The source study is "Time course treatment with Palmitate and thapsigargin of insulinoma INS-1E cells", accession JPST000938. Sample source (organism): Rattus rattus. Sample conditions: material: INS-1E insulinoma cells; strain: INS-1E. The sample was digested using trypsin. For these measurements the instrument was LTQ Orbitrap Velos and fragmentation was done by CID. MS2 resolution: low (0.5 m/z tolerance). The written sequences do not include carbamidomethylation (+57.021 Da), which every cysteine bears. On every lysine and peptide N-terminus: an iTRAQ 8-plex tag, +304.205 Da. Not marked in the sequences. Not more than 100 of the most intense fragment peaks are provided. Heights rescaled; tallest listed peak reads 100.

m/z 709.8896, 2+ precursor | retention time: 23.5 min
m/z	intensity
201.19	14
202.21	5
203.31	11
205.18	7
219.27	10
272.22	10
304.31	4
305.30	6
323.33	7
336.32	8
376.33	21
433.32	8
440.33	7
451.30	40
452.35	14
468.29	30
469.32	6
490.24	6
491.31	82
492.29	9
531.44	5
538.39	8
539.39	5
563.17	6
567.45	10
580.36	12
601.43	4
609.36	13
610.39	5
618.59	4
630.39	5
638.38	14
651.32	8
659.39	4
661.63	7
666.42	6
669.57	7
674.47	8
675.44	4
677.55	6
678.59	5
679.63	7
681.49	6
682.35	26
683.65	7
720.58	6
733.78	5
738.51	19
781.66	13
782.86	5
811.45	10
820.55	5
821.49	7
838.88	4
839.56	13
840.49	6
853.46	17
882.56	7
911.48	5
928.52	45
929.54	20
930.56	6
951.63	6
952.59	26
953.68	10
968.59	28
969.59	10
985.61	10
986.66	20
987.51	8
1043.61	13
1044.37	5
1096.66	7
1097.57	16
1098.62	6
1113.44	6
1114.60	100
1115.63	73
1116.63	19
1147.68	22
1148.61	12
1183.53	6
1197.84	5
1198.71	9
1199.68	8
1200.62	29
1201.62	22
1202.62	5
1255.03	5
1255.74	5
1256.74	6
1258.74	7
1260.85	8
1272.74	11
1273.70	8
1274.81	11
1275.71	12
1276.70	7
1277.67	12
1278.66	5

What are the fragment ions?
* 451.30 = y1 +K
* 580.36 = y2 +E
* 781.66 = y4 +SN
* 928.52 = y5 +F
* 1043.61 = y6 +D
* 376.33 = b1 +A
* 491.31 = b2 +D
* 638.38 = b3 +F
* 839.56 = b5 +SN
* 968.59 = b6 +E
* 433.32 = y1-18
* 677.55 = y3-17
* 911.48 = y5-17
* 821.49 = b5-18
* 951.63 = b6-17
* 452.35 = y1 iso1
* 492.29 = b2 iso1
* 840.49 = b5 iso1
* 929.54 = y5 iso1
* 969.59 = b6 iso1

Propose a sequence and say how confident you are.
ADFSNEK
Chance of being right: 0.90

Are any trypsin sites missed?
No.

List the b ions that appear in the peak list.
b1, b2, b3, b5 and b6.

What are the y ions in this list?
y1, y2, y4, y5 and y6.

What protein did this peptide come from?
Acylphosphatase-2 (Acyp2, P35745, Rattus norvegicus), residues 77 to 83.